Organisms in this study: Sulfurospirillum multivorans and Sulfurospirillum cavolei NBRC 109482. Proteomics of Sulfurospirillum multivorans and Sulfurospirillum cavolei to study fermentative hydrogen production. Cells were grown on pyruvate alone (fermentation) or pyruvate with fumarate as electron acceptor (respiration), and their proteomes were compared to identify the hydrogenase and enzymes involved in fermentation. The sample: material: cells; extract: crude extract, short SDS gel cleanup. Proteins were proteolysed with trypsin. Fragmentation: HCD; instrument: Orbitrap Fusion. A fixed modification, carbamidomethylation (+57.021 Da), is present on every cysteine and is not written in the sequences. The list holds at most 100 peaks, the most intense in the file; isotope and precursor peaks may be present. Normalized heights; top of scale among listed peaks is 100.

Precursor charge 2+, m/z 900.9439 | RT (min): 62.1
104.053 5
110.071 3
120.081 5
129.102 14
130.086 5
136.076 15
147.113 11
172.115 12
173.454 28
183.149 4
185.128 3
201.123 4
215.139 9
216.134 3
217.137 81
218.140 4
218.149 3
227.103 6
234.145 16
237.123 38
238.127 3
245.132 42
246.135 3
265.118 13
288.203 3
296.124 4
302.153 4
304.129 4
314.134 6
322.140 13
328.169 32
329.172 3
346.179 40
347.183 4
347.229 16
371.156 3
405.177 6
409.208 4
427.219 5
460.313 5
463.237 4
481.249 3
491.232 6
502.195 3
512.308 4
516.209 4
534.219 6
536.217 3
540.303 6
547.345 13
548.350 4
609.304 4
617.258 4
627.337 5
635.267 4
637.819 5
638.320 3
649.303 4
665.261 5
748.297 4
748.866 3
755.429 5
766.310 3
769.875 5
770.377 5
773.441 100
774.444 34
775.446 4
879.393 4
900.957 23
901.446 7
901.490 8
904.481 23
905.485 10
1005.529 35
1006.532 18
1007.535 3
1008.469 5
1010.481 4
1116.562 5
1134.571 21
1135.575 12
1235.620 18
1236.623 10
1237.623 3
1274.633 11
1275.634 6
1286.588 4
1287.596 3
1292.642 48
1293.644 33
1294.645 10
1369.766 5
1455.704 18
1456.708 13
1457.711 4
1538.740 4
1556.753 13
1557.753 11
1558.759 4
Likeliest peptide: MITYGTETMPESLLSK, probability 99%
Modified residues: none | Calculated monoisotopic mass: 1799.8685 Da | Mass error: +2.6 ppm | Protein: Long-chain-fatty-acid--CoA ligase (SMUL_3180, A0AA86AP88) | Species: Sulfurospirillum multivorans
Interpreted peaks: immonium M = 104.053; y1-H2O = 129.102; y1-NH3 = 130.086; immonium Y = 136.076; y1 = 147.113; internal SL = 201.123; internal IT = 215.139; y2-H2O = 216.134; a2 = 217.137; a2 isotope = 218.140; internal PE = 227.103; y2 = 234.145; internal TY-CO = 237.123; internal TY-CO isotope = 238.127; b2 = 245.132; b2 isotope = 246.135; internal TY = 265.118; internal PES-H2O = 296.124; internal TYG-H2O = 304.129; internal PES = 314.134; internal TYG = 322.140; b3-H2O = 328.169; b3-H2O isotope = 329.172; b3 = 346.179; b3 isotope = 347.183; y3 = 347.229; internal PESL = 427.219; y4 = 460.313; b4-H2O = 491.232; internal PESLL = 540.303; y5 = 547.345; y5 isotope = 548.350; y11-H2O^2+ = 609.304; internal PESLLS = 627.337; y12-H2O^2+ = 637.819; y12-H2O^2+ isotope = 638.320; b6-H2O = 649.303; y7-H2O = 755.429; y14-H2O^2+ = 769.875; y14-H2O^2+ isotope = 770.377; y7 = 773.441; y7 isotope = 774.444; y7 2nd isotope = 775.446; b8-H2O = 879.393; y8 = 904.481; y8 isotope = 905.485; y9 = 1005.529; y9 isotope = 1006.532; y9 2nd isotope = 1007.535; y10-H2O = 1116.562; y10 = 1134.571; y10 isotope = 1135.575; y11 = 1235.620; y11 isotope = 1236.623; y11 2nd isotope = 1237.623; y12-H2O = 1274.633; y12-H2O isotope = 1275.634; y12 = 1292.642; y12 isotope = 1293.644; y12 2nd isotope = 1294.645; y13 = 1455.704; y13 isotope = 1456.708; y13 2nd isotope = 1457.711; y14-H2O = 1538.740; y14 = 1556.753; y14 isotope = 1557.753; y14 2nd isotope = 1558.759